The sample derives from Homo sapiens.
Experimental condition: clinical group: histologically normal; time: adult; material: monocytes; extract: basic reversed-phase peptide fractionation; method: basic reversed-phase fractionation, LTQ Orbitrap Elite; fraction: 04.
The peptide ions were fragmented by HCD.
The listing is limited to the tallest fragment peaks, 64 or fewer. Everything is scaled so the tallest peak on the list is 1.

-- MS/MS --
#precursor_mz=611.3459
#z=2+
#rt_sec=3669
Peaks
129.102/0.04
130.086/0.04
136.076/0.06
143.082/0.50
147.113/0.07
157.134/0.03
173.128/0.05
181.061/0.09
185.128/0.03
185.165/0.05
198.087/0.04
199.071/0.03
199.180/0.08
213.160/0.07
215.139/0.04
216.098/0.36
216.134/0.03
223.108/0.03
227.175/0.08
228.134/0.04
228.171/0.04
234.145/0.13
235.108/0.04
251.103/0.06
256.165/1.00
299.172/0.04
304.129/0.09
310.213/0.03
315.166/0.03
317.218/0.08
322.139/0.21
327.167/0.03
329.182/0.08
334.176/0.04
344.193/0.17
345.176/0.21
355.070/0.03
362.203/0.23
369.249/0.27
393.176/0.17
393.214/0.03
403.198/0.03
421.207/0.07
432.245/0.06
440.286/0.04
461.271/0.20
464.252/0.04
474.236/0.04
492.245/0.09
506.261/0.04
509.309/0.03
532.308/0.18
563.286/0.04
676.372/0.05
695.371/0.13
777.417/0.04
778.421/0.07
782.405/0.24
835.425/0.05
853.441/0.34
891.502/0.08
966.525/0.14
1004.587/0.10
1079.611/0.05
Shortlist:
- (+43.01)-VLLASYAVQSK (0.99)
Modifications: carbamylation on the N-terminus; Explained intensity: 76%; Bond coverage: 10 of 10; Organism: Homo sapiens; Order not shown by the fragments: none
Annotated peaks: y(1)-H2O at 129.102; y(1)-NH3 at 130.086; imm(Y) at 136.076; b(1) at 143.082; y(1) at 147.113; LA-CO internal at 157.134; LA internal at 185.128; LL-CO internal at 199.180; y(2)-H2O at 216.134; SY-CO internal at 223.108; LL internal at 227.175; VQ internal at 228.134; a(2) at 228.171; y(2) at 234.145; YA internal at 235.108; SY internal at 251.103; b(2) at 256.165; AVQ internal at 299.172; ASY-H2O internal at 304.129; VQS internal at 315.166; ASY internal at 322.139; YAV internal at 334.176; y(3)-H2O at 344.193; y(3)-NH3 at 345.176; y(3) at 362.203; b(3) at 369.249; ASYA internal at 393.176; SYAV internal at 421.207; b(4) at 440.286; y(4) at 461.271; b(5)-H2O at 509.309; y(5) at 532.308; y(6) at 695.371; y(7) at 782.405; y(8)-H2O at 835.425; y(8) at 853.441; y(9) at 966.525; y(10) at 1079.611
Another precursor seems to contribute: SQLLTLMDGLK/2 at m/z 609.84, with b(2) at 216.098; y(3) at 317.218; b(3) at 329.182; y(4) at 432.245; y(5) at 563.286; y(6) at 676.372; y(7) at 777.417